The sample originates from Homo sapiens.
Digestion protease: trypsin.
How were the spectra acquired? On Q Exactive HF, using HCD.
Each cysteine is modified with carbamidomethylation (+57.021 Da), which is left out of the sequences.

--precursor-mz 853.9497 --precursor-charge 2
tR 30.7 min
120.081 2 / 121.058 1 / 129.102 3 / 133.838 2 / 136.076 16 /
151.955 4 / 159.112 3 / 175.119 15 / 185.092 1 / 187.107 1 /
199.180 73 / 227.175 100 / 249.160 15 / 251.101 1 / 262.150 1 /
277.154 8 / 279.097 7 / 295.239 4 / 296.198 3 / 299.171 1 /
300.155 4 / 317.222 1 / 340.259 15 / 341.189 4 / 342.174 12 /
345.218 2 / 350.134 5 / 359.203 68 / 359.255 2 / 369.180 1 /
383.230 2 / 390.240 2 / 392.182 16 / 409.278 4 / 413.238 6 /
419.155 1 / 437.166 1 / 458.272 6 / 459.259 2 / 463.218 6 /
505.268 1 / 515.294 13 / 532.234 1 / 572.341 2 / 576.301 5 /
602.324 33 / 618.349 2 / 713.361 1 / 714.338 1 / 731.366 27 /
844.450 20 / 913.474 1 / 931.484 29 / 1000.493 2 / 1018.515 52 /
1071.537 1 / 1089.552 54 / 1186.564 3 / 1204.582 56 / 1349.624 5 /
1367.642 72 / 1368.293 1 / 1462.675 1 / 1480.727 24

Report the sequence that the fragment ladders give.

A precursor at m/z 853.9497 with charge 2+ means a neutral mass of 1705.885 Da.

From a start of water plus a proton (19.018), the y ions read from the C-terminal end:
y1 175.119: +156.101 = R
y2 262.150: +87.031 = S
y3 359.203: +97.053 = P
y4 458.272: +99.069 = V
y5 515.294: +57.022 = G
y6 602.324: +87.030 = S
y7 731.366: +129.042 = E
y8 844.450: +113.084 = L/I
y9 931.484: +87.034 = S
y10 1018.515: +87.031 = S
y11 1089.552: +71.037 = A
y12 1204.582: +115.030 = D
y13 1367.642: +163.060 = Y
y14 1480.727: +113.085 = L/I
Last y ion to whole peptide (MH+): 226.17 = maybe L/I + L/I

b ions: N-terminus first, starting mass one proton (1.007):
b2 227.175: +226.168 = maybe L/I + L/I
b3 340.259: +113.084 = L/I
b5 618.349: +278.090 = tentatively D + Y, or F + M, or M + M(+15.99), order unknown

These steps get as far as [gap 226.168]LYDASSLESGVPSR, leaving the gaps open. Leu and Ile weigh the same, so both are written L.

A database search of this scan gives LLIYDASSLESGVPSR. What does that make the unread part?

The gap of 226.168 is LL, calculated 226.168.
Total: 1705.889 Da calculated, 1705.885 Da from the precursor.

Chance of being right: 99%
Peaks accounted for: 136.076 -> imm. Y, 175.119 -> y1, 185.092 -> int. PS, 199.180 -> a2, 227.175 -> b2, 249.160 -> int. IY-CO, 251.101 -> int. YD-CO, 262.150 -> y2, 277.154 -> int. IY, 279.097 -> int. YD, 340.259 -> b3, 341.189 -> y3-H2O, 342.174 -> y3-NH3, 350.134 -> int. YDA, 359.203 -> y3, 390.240 -> int. LIY, 392.182 -> int. IYD, 437.166 -> int. YDAS, 458.272 -> y4, 463.218 -> int. IYDA, 505.268 -> int. LIYD, 515.294 -> y5, 602.324 -> y6, 618.349 -> b5, 713.361 -> y7-H2O, 714.338 -> y7-NH3, 731.366 -> y7, 844.450 -> y8, 913.474 -> y9-H2O, 931.484 -> y9, 1018.515 -> y10, 1071.537 -> y11-H2O, 1089.552 -> y11, 1186.564 -> y12-H2O, 1204.582 -> y12, 1349.624 -> y13-H2O, 1367.642 -> y13, 1480.727 -> y14